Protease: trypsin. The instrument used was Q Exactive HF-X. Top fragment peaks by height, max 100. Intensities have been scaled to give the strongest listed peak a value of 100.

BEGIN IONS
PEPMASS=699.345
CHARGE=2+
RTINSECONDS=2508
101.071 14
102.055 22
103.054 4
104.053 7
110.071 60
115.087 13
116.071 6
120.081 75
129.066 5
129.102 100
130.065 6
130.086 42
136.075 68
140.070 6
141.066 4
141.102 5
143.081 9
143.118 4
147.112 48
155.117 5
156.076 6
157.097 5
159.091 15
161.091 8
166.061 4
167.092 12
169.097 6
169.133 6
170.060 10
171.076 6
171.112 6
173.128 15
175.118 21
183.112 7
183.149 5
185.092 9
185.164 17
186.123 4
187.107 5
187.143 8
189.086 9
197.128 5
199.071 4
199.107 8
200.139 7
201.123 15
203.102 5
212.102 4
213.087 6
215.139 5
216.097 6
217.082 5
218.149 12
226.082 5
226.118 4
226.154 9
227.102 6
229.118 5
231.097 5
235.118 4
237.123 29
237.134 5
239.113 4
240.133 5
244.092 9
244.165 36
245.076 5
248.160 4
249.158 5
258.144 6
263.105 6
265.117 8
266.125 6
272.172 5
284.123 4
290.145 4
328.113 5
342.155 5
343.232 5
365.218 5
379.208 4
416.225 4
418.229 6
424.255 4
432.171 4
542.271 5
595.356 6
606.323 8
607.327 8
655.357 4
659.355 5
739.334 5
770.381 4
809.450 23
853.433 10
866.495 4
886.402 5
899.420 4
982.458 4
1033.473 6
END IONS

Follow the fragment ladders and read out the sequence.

Neutral precursor mass: 1396.675 Da, from m/z 699.345 at charge 2+.

Start at 19.018 (water plus a proton) and follow the y series from the C-terminus:
y1 147.112: +128.094 = K
y2 218.149: +71.037 = A
y3 365.218: +147.069 = F
y5 659.355: +294.137 = a gap consistent with F + F
y6 853.433: +194.078 = H(+57.02)
Remaining mass between the last y ion and MH+: 544.25 = an unresolved gap

The b-ion series, read from the N-terminus, with a start of 1.007 (one proton):
b2 189.086: +188.079 = maybe G + M, or S + T; order not shown
b4 432.171: +243.085 = maybe D + Q, or E + N, or G + W; order not shown
b? 739.334: +307.163 = an unresolved gap
b? 886.402: +147.068 = F
b? 1033.473: +147.071 = F
Final b -> MH+ less water: 346.20 = an unresolved gap

The complement of y 853.433 lies 113.09 from b 432.171: L/I

Combined: [gap 188.079][gap 243.085]LH[Carbamidomethyl]FFFAK. These steps give only the mass of each gap. Read L as L or I.

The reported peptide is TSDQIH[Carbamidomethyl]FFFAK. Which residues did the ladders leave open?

188.079 = TS (calculated 188.080)
243.085 = DQ (calculated 243.086)
Total: 1396.678 Da calculated, 1396.675 Da from the precursor.

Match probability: 0.90
Fragment ions: 101.07 imm(Q); 110.07 imm(H); 120.08 imm(F); 129.10 y1-H2O; 130.09 y1-NH3; 147.11 y1; 161.09 a2; 171.08 b2-H2O; 189.09 b2; 200.14 y2-H2O; 201.12 y2-NH3; 218.15 y2; 365.22 y3; 432.17 b4; 659.36 y5; 739.33 b6; 853.43 y6; 886.40 b7; 1033.47 b8